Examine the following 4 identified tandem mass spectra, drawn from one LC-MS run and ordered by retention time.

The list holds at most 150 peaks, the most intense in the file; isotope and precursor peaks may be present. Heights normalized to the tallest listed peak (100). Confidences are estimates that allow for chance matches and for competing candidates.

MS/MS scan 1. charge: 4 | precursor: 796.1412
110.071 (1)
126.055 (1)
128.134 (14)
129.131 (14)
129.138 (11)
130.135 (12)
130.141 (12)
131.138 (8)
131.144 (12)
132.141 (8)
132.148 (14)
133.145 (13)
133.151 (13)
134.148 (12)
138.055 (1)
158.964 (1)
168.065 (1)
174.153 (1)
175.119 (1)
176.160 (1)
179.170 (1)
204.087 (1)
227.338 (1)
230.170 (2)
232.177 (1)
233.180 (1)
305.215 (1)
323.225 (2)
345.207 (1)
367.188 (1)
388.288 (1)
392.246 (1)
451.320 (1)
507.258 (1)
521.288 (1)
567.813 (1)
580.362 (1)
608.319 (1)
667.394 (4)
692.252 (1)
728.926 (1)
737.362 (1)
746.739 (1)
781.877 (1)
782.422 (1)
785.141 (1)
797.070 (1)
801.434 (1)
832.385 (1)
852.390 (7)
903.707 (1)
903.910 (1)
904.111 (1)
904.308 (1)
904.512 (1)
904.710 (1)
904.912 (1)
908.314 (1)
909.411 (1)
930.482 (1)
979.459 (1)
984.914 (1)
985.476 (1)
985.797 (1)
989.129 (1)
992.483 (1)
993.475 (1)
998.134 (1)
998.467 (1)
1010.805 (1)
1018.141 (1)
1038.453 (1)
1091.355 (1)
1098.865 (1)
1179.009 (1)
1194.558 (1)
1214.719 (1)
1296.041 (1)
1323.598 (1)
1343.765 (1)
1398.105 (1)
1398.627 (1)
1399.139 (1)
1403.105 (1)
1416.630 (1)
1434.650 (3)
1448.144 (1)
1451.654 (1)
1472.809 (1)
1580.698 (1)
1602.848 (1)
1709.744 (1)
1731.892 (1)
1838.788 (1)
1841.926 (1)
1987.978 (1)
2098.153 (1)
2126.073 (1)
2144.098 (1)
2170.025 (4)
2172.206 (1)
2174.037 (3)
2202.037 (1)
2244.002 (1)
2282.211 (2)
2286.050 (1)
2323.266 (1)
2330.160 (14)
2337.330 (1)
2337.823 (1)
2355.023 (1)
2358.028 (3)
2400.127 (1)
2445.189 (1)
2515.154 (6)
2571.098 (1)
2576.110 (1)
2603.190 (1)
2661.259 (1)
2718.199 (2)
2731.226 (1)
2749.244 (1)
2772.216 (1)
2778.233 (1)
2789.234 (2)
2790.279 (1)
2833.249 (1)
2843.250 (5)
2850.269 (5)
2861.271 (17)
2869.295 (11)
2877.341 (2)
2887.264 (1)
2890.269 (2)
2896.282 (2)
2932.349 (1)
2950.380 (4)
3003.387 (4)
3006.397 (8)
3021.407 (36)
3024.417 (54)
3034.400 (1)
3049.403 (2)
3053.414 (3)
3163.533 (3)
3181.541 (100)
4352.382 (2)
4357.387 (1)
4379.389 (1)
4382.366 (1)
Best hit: (tmtpro)-SESEDGEREQEEEEK(tmtpro)DSEK(tmtpro) - 0.90
Elemental formula: C111[13C]21H212N28[15N]6O55; Calculated mass: 3180.5364 Da; Share of listed intensity explained: 57%; Backbone bonds with an ion: 18 of 18; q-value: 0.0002; Observed mass: 3180.536 Da
Assigned peaks:
128.134 → reporter
129.131 → reporter
129.138 → reporter
130.135 → reporter
130.141 → reporter
131.138 → reporter
131.144 → reporter
132.141 → reporter
132.148 → reporter
133.145 → reporter
133.151 → reporter
134.148 → reporter
305.215 → tag ion
392.246 → b1+
451.320 → y1+
521.288 → b2+
580.362 → y2+
608.319 → b3+
667.394 → y3+
737.362 → b4+
782.422 → y4+
801.434 → y8++
852.390 → b5+
909.411 → b6+
1038.453 → b7+
1194.558 → b8+
1214.719 → y5+
1323.598 → b9+
1343.765 → y6+
1451.654 → b10+
1472.809 → y7+
1580.698 → b11+
1709.744 → b12+
1838.788 → b13+
1841.926 → y10-NH3+
1987.978 → y11+
2126.073 → y12-H2O+
2144.098 → y12+
2330.160 → y14+
2400.127 → b15+
2445.189 → y15+
2515.154 → b16+
2661.259 → y17+
2731.226 → b18+
3181.541 → parent+

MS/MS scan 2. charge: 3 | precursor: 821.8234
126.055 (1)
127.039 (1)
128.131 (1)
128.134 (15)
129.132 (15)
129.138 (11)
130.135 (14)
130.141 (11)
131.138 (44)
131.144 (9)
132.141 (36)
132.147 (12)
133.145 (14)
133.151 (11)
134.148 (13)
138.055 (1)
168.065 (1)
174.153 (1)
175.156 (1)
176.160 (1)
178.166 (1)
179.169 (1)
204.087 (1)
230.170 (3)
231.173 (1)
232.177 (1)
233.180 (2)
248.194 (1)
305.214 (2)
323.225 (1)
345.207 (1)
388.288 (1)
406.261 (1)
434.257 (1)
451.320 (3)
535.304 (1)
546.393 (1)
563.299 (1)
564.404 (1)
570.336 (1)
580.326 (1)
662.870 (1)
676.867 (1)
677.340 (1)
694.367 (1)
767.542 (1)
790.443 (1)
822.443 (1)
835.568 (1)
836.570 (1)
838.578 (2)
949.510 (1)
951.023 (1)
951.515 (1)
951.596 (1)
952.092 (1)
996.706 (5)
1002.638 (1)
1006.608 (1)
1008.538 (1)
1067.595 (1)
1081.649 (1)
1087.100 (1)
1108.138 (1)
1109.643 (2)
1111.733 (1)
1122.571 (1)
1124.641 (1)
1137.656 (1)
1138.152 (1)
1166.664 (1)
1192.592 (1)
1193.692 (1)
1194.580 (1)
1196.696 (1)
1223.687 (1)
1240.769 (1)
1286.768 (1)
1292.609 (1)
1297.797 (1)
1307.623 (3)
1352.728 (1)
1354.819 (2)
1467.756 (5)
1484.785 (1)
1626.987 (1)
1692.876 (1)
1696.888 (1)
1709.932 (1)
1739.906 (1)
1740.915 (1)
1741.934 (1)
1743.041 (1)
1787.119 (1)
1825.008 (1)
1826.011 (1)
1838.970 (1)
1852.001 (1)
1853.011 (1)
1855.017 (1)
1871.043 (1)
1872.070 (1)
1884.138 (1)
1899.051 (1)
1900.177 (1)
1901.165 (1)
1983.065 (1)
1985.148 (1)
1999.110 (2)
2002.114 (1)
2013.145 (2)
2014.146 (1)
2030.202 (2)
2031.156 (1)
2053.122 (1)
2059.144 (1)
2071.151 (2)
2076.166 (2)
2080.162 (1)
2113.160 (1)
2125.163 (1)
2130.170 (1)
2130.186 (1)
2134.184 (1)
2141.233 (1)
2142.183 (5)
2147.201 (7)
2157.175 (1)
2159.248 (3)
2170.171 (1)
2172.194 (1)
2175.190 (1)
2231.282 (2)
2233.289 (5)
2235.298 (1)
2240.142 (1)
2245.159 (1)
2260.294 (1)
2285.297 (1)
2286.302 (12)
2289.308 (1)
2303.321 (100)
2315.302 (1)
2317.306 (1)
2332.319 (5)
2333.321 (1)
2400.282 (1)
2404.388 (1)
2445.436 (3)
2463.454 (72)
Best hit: (tmtpro)-EENK(tmtpro)GGEDK(tmtpro)LK(tmtpro) - 0.90
Elemental formula: C83[13C]28H187N19[15N]8O33; Calculated mass: 2462.4487 Da; Share of listed intensity explained: 62%; Backbone bonds with an ion: 10 of 10; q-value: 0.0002; Observed mass: 2462.448 Da
Assigned peaks:
128.131 → reporter
128.134 → reporter
129.132 → reporter
129.138 → reporter
130.135 → reporter
130.141 → reporter
131.138 → reporter
131.144 → reporter
132.141 → reporter
132.147 → reporter
133.145 → reporter
133.151 → reporter
134.148 → reporter
305.214 → tag ion
406.261 → a1+
434.257 → b1+
451.320 → y1+
535.304 → a2+
546.393 → y2-H2O+
563.299 → b2+
564.404 → y2+
676.867 → b7++
677.340 → b3+
996.706 → y3+
1006.608 → y10-H2O++
1081.649 → a4+
1109.643 → b4+
1111.733 → y4+
1166.664 → b5+
1223.687 → b6+
1240.769 → y5+
1297.797 → y6+
1352.728 → b7+
1354.819 → y7+
1467.756 → b8+
1787.119 → y8+
1884.138 → y9-NH3+
1901.165 → y9+
1985.148 → a10+
2013.145 → b10+
2014.146 → b10+ 13C
2030.202 → y10+
2463.454 → parent+

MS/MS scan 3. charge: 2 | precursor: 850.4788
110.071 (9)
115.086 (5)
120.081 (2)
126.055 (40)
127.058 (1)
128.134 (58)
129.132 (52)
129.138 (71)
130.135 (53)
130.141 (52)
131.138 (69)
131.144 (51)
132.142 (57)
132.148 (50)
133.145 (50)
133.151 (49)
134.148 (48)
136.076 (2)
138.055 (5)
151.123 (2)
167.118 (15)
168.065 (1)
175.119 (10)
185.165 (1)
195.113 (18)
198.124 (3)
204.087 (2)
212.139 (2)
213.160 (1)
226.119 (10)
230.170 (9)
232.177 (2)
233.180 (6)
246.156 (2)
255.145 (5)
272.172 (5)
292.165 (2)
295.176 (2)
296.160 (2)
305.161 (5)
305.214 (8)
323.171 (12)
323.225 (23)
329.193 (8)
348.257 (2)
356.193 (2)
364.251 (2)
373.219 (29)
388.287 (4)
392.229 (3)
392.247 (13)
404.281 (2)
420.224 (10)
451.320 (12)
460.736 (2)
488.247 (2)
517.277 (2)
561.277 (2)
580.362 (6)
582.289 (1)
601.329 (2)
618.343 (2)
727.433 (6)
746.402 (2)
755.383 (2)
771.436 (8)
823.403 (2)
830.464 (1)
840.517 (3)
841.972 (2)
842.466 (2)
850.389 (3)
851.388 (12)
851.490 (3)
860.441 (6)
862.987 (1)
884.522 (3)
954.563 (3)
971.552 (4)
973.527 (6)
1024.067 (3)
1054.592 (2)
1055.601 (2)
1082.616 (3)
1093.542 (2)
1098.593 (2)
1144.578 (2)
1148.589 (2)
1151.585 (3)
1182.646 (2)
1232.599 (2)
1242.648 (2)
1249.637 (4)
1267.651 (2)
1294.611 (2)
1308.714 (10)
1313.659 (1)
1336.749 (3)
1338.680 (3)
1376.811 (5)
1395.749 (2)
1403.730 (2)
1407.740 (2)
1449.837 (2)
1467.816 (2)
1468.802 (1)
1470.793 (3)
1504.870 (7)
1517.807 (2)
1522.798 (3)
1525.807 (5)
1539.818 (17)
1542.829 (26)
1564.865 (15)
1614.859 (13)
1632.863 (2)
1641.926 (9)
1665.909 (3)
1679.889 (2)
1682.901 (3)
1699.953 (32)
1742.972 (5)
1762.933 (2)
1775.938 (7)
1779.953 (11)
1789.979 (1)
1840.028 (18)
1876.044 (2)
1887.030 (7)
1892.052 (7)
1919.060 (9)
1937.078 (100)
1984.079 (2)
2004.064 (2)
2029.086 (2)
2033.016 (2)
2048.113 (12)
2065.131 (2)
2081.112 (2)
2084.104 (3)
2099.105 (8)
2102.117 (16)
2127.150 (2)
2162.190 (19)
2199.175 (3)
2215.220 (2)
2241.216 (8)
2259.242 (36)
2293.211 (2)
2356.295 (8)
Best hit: (tmtpro)-SPEQNLFEK(tmtpro) - 0.90
Elemental formula: C64[13C]14H124N14[15N]4O23; Calculated mass: 1698.9438 Da; Share of listed intensity explained: 50%; Backbone bonds with an ion: 7 of 8; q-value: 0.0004; Observed mass: 1698.943 Da
Assigned peaks:
120.081 → immonium F
128.134 → reporter
129.132 → reporter
129.138 → reporter
130.135 → reporter
130.141 → reporter
131.138 → reporter
131.144 → reporter
132.142 → reporter
132.148 → reporter
133.145 → reporter
133.151 → reporter
134.148 → reporter
305.214 → tag ion
364.251 → a1+
392.247 → b1+
451.320 → y1+
580.362 → y2+
618.343 → b3+
727.433 → y3+
746.402 → b4+
840.517 → y4+
841.972 → parent-NH3++
860.441 → b5+
954.563 → y5+
973.527 → b6+
1082.616 → y6+
1249.637 → b8+
1308.714 → y8+
1699.953 → parent+

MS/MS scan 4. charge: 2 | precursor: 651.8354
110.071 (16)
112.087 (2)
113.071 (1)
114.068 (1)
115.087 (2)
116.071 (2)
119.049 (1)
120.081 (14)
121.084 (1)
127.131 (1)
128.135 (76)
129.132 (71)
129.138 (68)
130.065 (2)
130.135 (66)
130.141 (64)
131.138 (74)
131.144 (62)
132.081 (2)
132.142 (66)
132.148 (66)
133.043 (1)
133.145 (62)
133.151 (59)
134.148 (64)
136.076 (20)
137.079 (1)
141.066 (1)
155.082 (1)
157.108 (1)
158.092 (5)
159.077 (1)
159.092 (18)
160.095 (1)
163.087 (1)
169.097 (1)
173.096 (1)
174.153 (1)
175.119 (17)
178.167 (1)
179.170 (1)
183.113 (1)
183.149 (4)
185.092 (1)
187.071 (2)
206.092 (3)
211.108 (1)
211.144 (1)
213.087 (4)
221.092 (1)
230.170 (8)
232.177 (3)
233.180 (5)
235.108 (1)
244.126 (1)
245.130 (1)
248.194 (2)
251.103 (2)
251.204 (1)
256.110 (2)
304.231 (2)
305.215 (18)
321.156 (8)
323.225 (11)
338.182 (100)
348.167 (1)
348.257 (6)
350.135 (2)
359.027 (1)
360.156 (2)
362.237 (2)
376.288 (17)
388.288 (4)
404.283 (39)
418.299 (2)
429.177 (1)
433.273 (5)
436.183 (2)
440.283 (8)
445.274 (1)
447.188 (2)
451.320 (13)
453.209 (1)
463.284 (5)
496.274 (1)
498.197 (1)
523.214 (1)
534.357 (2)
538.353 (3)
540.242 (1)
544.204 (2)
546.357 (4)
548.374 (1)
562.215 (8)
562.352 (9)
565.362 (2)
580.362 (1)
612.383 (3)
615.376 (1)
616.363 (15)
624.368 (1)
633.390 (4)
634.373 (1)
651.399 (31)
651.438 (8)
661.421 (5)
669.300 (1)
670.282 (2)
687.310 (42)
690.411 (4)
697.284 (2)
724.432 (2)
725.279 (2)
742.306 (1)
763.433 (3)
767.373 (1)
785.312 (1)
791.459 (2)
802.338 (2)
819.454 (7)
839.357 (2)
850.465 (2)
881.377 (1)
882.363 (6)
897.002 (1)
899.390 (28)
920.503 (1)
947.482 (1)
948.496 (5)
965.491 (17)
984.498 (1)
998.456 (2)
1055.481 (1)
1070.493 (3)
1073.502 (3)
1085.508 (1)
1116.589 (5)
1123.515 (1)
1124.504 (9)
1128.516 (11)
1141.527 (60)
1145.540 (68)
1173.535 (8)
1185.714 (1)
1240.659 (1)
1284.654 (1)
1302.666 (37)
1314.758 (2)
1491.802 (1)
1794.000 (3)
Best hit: (tmtpro)-VPDFSDYR - 0.99
Elemental formula: C53[13C]7H88N12[15N]2O18; Calculated mass: 1301.6577 Da; Share of listed intensity explained: 73%; Backbone bonds with an ion: 7 of 7; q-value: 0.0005; Observed mass: 1301.656 Da
Assigned peaks:
112.087 → immonium R-NH3
120.081 → immonium F
121.084 → immonium F 13C
127.131 → reporter
128.135 → reporter
129.132 → reporter
129.138 → reporter
130.135 → reporter
130.141 → reporter
131.138 → reporter
131.144 → reporter
132.142 → reporter
132.148 → reporter
133.145 → reporter
133.151 → reporter
134.148 → reporter
136.076 → immonium Y
137.079 → immonium Y 13C
157.108 → y1-H2O+
158.092 → y1-NH3+
175.119 → y1+
185.092 → internal PD-CO
213.087 → internal PD
235.108 → internal FS
305.215 → tag ion
321.156 → y2-NH3+
338.182 → y2+
350.135 → internal DFS
360.156 → internal PDF
376.288 → a1+
404.283 → b1+
436.183 → y3-NH3+
447.188 → internal PDFS
453.209 → y3+
523.214 → y4-NH3+
540.242 → y4+
562.215 → internal PDFSD
616.363 → b3+
669.300 → y5-H2O+
670.282 → y5-NH3+
687.310 → y5+
725.279 → internal PDFSDY
763.433 → b4+
785.312 → y6-NH3+
802.338 → y6+
850.465 → b5+
881.377 → y7-H2O+
882.363 → y7-NH3+
899.390 → y7+
947.482 → b6-H2O+
965.491 → b6+
1302.666 → parent+

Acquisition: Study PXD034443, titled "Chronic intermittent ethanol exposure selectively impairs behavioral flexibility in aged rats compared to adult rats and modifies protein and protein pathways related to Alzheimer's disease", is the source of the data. The sample analysed here came from Rattus norvegicus. Sample details: material: hippocampus; time: aged (70 weeks old at start); tmt mix: ethanol gavage and water gavage rats; fraction: 1. Protein cleavage by trypsin. Run on Q Exactive HF.